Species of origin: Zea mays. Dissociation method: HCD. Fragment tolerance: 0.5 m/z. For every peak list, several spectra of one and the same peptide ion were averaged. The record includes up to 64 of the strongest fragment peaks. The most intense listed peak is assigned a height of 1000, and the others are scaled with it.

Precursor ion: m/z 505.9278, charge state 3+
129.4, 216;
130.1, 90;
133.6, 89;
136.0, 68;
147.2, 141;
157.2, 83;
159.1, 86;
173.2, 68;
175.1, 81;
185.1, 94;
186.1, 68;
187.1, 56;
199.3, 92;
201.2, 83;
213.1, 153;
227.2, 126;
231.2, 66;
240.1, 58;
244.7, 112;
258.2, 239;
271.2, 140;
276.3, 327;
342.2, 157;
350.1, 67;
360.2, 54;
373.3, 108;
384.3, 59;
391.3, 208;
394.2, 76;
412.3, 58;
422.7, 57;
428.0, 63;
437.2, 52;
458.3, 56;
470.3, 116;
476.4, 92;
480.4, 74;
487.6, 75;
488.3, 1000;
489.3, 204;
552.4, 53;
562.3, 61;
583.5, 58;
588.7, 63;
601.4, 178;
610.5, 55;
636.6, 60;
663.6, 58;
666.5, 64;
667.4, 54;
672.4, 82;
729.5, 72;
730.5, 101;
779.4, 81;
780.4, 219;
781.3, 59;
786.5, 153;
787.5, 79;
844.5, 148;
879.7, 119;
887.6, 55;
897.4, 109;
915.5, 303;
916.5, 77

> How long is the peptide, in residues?
A total of 14 residues.

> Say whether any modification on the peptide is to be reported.
Modifications to report: none.

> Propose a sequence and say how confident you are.
KFDLPEGGAIPDEK
Assignment confidence: confident, 99%
Competing matches: none close

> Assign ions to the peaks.
* 130.1 = y1-17
* 147.2 = y1
* 244.7 = y4^2
* 258.2 = y2-18 or b2-18
* 276.3 = y2 or b2
* 373.3 = b3-18 or y3-18
* 391.3 = y3 or b3
* 470.3 = y4-18
* 488.3 = y4
* 489.3 = y4 13C
* 601.4 = y5 or b5
* 672.4 = y6
* 729.5 = y7
* 730.5 = b6
* 786.5 = y8
* 844.5 = b8
* 915.5 = y9 or b9

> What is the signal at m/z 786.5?
It is y8 at m/z 786.5: the last 8 residues (GGAIPDEK), charge 1+.